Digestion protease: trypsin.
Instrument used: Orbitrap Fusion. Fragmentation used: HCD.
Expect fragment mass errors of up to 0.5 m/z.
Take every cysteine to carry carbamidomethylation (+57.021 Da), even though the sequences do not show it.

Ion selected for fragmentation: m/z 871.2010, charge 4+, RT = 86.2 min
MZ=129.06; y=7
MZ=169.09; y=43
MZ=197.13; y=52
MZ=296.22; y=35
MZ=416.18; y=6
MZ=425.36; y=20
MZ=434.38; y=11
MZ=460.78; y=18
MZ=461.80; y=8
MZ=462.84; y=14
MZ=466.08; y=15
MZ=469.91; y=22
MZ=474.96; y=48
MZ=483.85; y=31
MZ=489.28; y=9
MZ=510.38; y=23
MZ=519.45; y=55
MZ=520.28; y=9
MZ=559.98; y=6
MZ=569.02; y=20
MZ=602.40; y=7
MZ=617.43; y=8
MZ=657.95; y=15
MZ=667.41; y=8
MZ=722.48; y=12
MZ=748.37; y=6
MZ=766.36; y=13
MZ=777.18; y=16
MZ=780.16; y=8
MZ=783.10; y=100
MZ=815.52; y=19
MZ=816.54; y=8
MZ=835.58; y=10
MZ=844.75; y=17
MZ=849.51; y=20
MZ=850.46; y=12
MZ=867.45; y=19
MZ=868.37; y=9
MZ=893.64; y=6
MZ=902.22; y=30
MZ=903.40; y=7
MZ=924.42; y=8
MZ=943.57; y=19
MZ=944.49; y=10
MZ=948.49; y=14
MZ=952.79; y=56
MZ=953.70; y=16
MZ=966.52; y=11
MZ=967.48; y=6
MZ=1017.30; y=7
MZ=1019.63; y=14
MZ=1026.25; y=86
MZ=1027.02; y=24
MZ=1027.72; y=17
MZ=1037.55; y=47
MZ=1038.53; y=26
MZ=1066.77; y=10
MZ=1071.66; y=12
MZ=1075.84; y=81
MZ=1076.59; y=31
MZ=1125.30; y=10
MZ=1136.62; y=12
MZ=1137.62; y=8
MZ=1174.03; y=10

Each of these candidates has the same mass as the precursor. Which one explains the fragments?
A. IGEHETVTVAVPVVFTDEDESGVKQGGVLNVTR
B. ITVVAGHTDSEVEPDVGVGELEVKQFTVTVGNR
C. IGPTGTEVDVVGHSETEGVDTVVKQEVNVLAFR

The answer is A. Ion types: b and y; matched: 29 for A, 7 for B and 7 for C.

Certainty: near certain
Peak assignments:
b8++	434.38
b9++	483.85
y4	489.28
b10++	519.45
b11++	569.02
y5	602.40
b12++	617.43
y13++ or b13-H2O++	657.95
b6	667.41
y14++	722.48
b7-H2O	748.37
b7	766.36
y15++	780.16
y22+++	783.10
y8	815.52
y8 13C	816.54
y16-H2O++	835.58
y16++	844.75
b8-H2O	849.51
b8-H2O 13C	850.46
b8	867.45
b8 13C	868.37
y17++	902.22
y9	943.57
y9 13C	944.49
b9-H2O	948.49
y18++	952.79
b9	966.52
b9 13C	967.48
b10-H2O	1019.63
y19++	1026.25
b10	1037.55
b10 13C	1038.53
y20-H2O++	1066.77
y10	1071.66
y20++	1075.84
y21++	1125.30
b11	1136.62
b11 13C	1137.62
y22++	1174.03